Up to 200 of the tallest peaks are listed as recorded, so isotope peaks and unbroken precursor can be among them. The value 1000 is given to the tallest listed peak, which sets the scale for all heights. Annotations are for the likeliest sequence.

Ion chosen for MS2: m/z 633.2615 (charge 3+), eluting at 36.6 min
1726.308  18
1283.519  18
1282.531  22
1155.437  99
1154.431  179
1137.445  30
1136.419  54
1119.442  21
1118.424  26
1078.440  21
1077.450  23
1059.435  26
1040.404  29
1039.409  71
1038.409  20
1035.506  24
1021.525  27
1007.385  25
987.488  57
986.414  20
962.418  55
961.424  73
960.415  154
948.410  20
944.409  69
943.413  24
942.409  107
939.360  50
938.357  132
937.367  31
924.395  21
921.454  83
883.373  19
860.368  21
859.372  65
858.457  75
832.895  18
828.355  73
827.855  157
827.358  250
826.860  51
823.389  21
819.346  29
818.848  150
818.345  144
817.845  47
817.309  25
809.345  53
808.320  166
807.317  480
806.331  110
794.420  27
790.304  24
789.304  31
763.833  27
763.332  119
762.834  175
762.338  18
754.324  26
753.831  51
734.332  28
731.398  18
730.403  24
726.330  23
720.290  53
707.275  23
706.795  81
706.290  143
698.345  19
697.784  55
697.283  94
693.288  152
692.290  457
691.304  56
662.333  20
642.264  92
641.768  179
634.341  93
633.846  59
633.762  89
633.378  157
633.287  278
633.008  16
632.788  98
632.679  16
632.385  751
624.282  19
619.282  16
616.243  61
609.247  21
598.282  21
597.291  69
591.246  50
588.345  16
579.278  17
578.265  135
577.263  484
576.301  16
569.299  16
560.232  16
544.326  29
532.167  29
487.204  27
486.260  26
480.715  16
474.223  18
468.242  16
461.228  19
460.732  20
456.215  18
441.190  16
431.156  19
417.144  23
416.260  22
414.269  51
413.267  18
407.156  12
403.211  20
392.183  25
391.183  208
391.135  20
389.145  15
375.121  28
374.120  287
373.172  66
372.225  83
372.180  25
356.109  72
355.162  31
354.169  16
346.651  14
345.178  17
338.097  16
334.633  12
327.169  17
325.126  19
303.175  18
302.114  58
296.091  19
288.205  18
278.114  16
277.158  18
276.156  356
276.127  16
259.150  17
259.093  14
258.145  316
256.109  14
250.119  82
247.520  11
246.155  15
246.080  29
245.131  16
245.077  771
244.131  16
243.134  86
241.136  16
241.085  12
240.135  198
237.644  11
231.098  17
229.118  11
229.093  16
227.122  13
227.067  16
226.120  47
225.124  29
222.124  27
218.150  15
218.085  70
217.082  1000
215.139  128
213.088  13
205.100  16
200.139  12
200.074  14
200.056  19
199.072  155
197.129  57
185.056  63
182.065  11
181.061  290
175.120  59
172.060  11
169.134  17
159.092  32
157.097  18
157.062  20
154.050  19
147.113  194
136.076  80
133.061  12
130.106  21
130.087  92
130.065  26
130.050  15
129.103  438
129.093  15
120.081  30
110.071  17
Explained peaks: a2 217.082 | b2 245.077 | y4 577.263 | y6 807.317 | y5 692.290 | y1-H2O 129.103 | y2 276.156 | y2-H2O 258.145 | b3 374.120 | y13++ 827.358 | y3 391.183 | y1 147.113 | y9 1154.431 | y10++ 641.768 | y12++ 762.834 | y6 13C 808.320 | y13++ 13C 827.855 | b8 960.415 | y5 13C 693.288 | y13-H2O++ 13C 818.848 | y13-H2O++ 818.345 | y11++ 706.290 | y4 13C 578.265 | y7 938.357 | EL-CO internal 215.139 | y12++ 13C 763.332 | b8-H2O 942.409 | y9 13C 1155.437 | y11-H2O++ 697.283 | y1-NH3 130.087 | EL internal 243.134 | y11++ 13C 706.795 | y13++ 13C2 828.355 | b8 13C 961.424 | b3-H2O 356.109 | y8 1039.409 | a2 13C 218.085 | y3-H2O 373.172 | b7 859.372 | b5 616.243 | N[Deamidated]W internal 302.114 | y11-H2O++ 13C 697.784 | y9-H2O 1136.419 | y12-H2O++ 753.831 | y7 13C 939.360 | immonium W 159.092 | y6-H2O 789.304 | EL-H2O internal 225.124 | DN[Deamidated]WD internal 532.167 | y13-H2O++ 13C2 819.346 | b2 13C 246.080 | y8 13C 1040.404 | b3 13C 375.121 | b4 487.204 | y12++ 13C2 763.833 | LEKD internal 486.260 | EEL internal 372.180 | y3 13C 392.183 | b8-H2O 13C 943.413 | y6-H2O 13C 790.304 | DN[Deamidated]W internal 417.144 | b6-H2O 726.330 | y10 1282.531 | b7 13C 860.368 | WDE internal 431.156 | y2 13C 277.158 | EKDT internal 474.223 | y2-H2O 13C 259.150 | KDT-H2O internal 327.169 | KDT internal 345.178 | EE-CO internal 231.098 | KD internal 244.131 | b2-H2O 227.067 | b8++ 480.715 | y4-NH3 560.232 | EEL-H2O internal 354.169 | y5++ 346.651 | EE internal 259.093
Candidate sequences:
* DEELEKDTMDN[Deamidated]WDEK, probability 99%
Calculated monoisotopic mass: 1896.7571 Da
Intensity explained: 64%
Cleavages seen: 13 of 14
Protein match: Zinc finger CCCH domain-containing protein 15 (ZC3H15, Q8WU90)
Species: Homo sapiens
Residues the ladder does not order: D1-E2

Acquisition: The sample was prepared from Homo sapiens. Protease used: trypsin. Fragmentation method: HCD.